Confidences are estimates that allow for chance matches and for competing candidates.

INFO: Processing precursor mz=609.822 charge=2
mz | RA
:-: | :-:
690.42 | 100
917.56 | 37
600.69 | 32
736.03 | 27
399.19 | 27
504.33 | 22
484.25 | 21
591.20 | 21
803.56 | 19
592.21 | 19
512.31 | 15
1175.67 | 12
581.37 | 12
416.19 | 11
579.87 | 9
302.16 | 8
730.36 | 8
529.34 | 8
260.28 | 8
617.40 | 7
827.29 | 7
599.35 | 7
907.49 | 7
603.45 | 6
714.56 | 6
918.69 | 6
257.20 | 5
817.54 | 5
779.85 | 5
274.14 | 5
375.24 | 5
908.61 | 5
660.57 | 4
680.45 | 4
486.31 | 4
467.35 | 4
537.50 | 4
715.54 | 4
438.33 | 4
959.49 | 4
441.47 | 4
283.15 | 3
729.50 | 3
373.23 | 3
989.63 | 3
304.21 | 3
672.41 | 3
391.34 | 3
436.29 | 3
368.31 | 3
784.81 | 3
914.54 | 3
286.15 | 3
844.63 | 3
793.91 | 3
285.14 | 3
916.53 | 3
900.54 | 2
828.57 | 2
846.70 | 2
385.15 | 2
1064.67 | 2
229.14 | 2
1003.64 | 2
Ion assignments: 260.28 y2 +IK | 375.24 y3 +D | 504.33 y4 +E | 603.45 y5 +V | 690.42 y6 +S | 803.56 y7 +I | 917.56 y8 +N | 1064.67 y9 +F | 302.16 b2 +(+26)-QF | 416.19 b3 +N | 529.34 b4 +I | 959.49 b8 | 486.31 y4-H2O | 672.41 y6-H2O | 900.54 y8-NH3 | 285.14 b2-NH3 | 399.19 b3-NH3 | 512.31 b4-NH3 | 599.35 b5-NH3 | 274.14 a2 | 600.69 prec-H2O²⁺ | 918.69 y8 13C
Assignment: (+26)-QFNISVEDIK (confidence 85%)
Modifications: an acetaldehyde adduct on the N-terminus
Theoretical neutral mass: 1217.6292 Da
Bonds covered: 8 of 9
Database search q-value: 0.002

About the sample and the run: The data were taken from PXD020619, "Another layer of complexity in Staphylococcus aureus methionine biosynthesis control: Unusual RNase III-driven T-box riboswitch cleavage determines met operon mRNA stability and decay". Taxonomy: Staphylococcus aureus subsp. aureus str. Newman. The sample: strain: Newman; material: cells; medium: chemically defined medium without methionine; treatment: methionine addition after methionine deprivation; dose: 10 mM methionine. Digestion enzyme: trypsin. MS2 resolution: low (0.5 m/z tolerance).